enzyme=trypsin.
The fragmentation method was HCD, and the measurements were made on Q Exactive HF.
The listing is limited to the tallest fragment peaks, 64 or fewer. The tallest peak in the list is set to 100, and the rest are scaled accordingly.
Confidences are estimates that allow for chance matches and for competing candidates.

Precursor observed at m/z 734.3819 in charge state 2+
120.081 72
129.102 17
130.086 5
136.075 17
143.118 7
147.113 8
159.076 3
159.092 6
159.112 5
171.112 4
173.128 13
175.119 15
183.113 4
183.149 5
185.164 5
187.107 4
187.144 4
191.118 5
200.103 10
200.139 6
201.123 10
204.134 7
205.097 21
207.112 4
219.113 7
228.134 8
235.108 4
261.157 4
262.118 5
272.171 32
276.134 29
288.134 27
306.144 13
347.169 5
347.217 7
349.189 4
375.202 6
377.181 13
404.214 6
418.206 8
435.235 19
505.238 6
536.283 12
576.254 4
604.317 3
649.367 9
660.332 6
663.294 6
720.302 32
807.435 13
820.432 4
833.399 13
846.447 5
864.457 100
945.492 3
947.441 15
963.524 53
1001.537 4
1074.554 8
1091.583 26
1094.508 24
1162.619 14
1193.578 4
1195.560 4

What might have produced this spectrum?
ASFAQVGSALTPYR - 99%

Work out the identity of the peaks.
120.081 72 Imm-F
129.102 17 unknown
130.086 5 unknown
136.075 17 Imm-Y
143.118 7 unknown
147.113 8 unknown
159.076 3 b2+
159.092 6 unknown
159.112 5 unknown
171.112 4 unknown
173.128 13 unknown
175.119 15 y1+
183.113 4 unknown
183.149 5 unknown
185.164 5 unknown
187.107 4 unknown
187.144 4 unknown
191.118 5 internal FA-CO
200.103 10 internal AQ
200.139 6 internal QV-CO
201.123 10 unknown
204.134 7 unknown
205.097 21 unknown
207.112 4 internal SF-CO
219.113 7 internal FA
228.134 8 internal QV
235.108 4 internal SF
261.157 4 unknown
262.118 5 unknown
272.171 32 unknown
276.134 29 unknown
288.134 27 b3-H2O+
306.144 13 b3+
347.169 5 internal FAQ
347.217 7 unknown
349.189 4 a4+
375.202 6 unknown
377.181 13 b4+
404.214 6 unknown
418.206 8 y3-NH3+
435.235 19 y3+
505.238 6 b5+
536.283 12 y4+
576.254 4 unknown
604.317 3 unknown
649.367 9 y5+
660.332 6 unknown
663.294 6 unknown
720.302 32 unknown
807.435 13 y7+
820.432 4 unknown
833.399 13 unknown
846.447 5 y8-H2O+
864.457 100 y8+
945.492 3 unknown
947.441 15 unknown
963.524 53 y9+
1001.537 4 unknown
1074.554 8 y10-NH3+
1091.583 26 y10+
1094.508 24 unknown
1162.619 14 y11+
1193.578 4 unknown
1195.560 4 unknown

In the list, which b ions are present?
b2, b3, b4 and b5.